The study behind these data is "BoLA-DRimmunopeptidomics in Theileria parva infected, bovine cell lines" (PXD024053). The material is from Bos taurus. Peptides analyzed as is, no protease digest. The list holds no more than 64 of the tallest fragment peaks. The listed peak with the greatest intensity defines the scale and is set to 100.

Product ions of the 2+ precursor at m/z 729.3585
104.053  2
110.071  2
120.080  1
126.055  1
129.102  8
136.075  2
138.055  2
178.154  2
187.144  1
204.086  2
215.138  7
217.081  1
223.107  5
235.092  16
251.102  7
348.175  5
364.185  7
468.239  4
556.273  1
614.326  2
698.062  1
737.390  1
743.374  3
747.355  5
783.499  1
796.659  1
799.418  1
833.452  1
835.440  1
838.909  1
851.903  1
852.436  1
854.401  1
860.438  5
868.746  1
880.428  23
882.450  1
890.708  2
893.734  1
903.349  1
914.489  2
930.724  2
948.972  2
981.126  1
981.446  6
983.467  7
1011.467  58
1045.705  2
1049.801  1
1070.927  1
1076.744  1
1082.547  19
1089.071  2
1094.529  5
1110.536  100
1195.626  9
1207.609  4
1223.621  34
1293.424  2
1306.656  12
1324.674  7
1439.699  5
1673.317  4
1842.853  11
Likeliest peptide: SYLIHEHMVITD
Certainty: 0.99
Modifications: none; Molecular formula: C65H100N16O20S; Explained intensity: 80%; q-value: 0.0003; From protein: Integral membrane protein 2B (ITM2B, Q3T0P7); Species: Bos taurus; Measured neutral mass: 1456.702 Da; Order not fixed by the main ion series: S1-Y2
Identified fragments: {"104.053": "immonium M", "110.071": "immonium H", "136.075": "immonium Y", "187.144": "int IT-CO", "215.138": "int IT", "217.081": "y2-H2O", "223.107": "a2", "235.092": "y2", "251.102": "b2", "348.175": "y3", "364.185": "b3", "614.326": "b5", "743.374": "b6", "852.436": "a7", "880.428": "b7", "981.446": "y8", "983.467": "a8", "1011.467": "b8", "1082.547": "a9", "1094.529": "y9", "1110.536": "b9", "1195.626": "a10", "1207.609": "y10", "1223.621": "b10", "1306.656": "b11-H2O", "1324.674": "b11"}